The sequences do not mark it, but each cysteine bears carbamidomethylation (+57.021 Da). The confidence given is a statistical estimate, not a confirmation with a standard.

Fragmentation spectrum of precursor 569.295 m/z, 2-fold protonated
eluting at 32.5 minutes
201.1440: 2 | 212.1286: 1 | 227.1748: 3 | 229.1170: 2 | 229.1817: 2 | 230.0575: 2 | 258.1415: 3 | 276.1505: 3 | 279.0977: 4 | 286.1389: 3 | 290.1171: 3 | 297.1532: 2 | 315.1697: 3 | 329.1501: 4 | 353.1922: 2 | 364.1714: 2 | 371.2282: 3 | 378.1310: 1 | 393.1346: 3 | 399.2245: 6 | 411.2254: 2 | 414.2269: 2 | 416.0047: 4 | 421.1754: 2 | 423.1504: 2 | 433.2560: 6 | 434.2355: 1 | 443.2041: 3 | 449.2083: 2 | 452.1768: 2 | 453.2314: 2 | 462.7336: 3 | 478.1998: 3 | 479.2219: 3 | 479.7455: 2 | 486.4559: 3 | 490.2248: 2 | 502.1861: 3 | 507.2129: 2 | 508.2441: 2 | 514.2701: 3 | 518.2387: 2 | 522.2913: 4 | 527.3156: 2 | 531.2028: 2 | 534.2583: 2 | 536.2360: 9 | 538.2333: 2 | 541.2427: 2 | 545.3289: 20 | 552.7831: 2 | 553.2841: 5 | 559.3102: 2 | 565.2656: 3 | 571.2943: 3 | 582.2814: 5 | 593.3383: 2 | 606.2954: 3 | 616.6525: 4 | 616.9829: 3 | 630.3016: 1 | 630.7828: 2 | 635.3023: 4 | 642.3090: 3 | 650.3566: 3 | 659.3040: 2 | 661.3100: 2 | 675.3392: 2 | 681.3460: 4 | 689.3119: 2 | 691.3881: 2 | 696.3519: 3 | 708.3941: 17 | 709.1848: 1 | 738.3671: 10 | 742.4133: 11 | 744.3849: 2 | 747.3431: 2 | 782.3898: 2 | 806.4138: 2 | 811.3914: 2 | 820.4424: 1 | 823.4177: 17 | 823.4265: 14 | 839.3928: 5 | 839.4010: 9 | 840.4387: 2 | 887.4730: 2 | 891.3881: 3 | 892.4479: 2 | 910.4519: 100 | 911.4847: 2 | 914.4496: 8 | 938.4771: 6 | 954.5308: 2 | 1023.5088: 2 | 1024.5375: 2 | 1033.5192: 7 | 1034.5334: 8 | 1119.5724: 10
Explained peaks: 276.1505 (y2 +EK) | 545.3289 (y5 +LGV) | 708.3941 (y6 +Y) | 823.4177 (y7 +D) | 910.4519 (y8 +S) | 315.1697 (b3 +NLS) | 258.1415 (y2-H2O) | 527.3156 (y5-H2O) | 892.4479 (y8-H2O) | 297.1532 (b3-H2O) | 689.3119 (b6-NH3) | 286.1389 (GVE internal) | 399.2245 (LGVE internal)
Interpretation: NLSDYLGVEK, probability 99%
Bond coverage: 5 of 9 | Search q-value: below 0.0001 | Protein match: Lon protease (lon, P0C113) | Measured neutral mass: 1136.575 Da

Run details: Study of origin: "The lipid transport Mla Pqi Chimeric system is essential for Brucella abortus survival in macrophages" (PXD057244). The sample originates from Brucella abortus. Experimental condition: material: cell lysate; extract: Strep-tag affinity pull-down of MpcA (MagStrep XT beads). Peptides were produced with trypsin as the protease. MS used: timsTOF Pro.